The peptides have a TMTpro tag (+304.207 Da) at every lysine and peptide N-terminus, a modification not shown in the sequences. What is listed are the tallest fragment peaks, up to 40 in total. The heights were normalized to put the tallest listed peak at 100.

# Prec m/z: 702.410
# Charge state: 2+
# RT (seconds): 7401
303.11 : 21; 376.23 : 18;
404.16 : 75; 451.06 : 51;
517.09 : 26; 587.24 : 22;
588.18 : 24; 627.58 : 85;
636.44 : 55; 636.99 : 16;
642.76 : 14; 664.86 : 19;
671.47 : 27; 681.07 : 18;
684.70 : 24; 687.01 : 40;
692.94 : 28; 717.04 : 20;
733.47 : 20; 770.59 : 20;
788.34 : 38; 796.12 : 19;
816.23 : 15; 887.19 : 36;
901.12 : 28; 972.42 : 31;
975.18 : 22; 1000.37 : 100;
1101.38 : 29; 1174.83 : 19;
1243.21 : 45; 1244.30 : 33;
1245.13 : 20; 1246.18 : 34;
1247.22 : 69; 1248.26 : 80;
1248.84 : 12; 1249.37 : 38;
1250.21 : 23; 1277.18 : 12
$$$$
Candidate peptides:
* VLAEAIAEGAR (99%)
Mods: only the fixed ones; Monoisotopic mass: 1402.8105 Da; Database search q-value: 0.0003; Order not shown by the fragments: G9-R11
Fragment annotation: 303.11 -> y3, 687.01 -> y7, 816.23 -> y8, 887.19 -> y9, 1000.37 -> y10, 404.16 -> b1, 517.09 -> b2, 588.18 -> b3, 717.04 -> b4, 788.34 -> b5, 901.12 -> b6, 972.42 -> b7, 1101.38 -> b8, 376.23 -> a1, 692.94 -> precursor-18(2+)

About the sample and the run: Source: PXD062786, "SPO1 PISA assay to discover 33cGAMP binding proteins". Biological source: Bacillus phage SPO1. Recorded for this sample: material: phage-infected cell lysate; extract: soluble protein after heat treatment (PISA); multiplexed conditions: buffer control, 3′3′-cGAMP 200 µM, 3′3′-cGG 200 µM; heat gradient 48–58 °C. The digest was prepared with trypsin. Recorded with CID fragmentation (instrument: Orbitrap Eclipse). Fragment masses are of low resolution, good to about 0.5 m/z.